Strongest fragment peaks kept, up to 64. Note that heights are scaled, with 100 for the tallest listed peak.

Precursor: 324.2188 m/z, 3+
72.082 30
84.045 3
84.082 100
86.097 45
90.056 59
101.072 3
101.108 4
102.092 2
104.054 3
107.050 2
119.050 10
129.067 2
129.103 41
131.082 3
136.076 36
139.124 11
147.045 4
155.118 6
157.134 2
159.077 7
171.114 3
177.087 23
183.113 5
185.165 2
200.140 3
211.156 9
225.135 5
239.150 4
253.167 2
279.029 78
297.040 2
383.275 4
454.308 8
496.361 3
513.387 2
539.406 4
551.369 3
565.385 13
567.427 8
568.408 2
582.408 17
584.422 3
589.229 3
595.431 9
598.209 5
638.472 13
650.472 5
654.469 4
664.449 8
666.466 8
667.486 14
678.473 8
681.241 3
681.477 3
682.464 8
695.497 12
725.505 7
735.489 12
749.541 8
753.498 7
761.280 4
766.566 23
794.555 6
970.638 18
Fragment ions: [(90.056, "y1"), (177.087, "y2"), (200.140, "b2"), (582.408, "b5"), (695.497, "b6"), (794.555, "b7"), (159.077, "y2-H2O"), (753.498, "y7-H2O"), (183.113, "b2-NH3"), (565.385, "b5-NH3"), (678.473, "b6-NH3"), (101.108, "a1"), (766.566, "a7"), (970.638, "parent"), (383.275, "int LLR"), (496.361, "int LLRL"), (72.082, "V immonium"), (84.082, "K-NH3 immonium"), (86.097, "L/I immonium")]
Plausible peptides:
* KALLRLVSA - 99%
Mods: none | Theoretical neutral mass: 969.6335 Da

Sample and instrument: The biological source of the sample is Homo sapiens. Sample conditions: extract: MHC class I immunoprecipitated peptides. Which protease was used? None; the peptides were measured undigested. The mass spectrometer was orbitrap.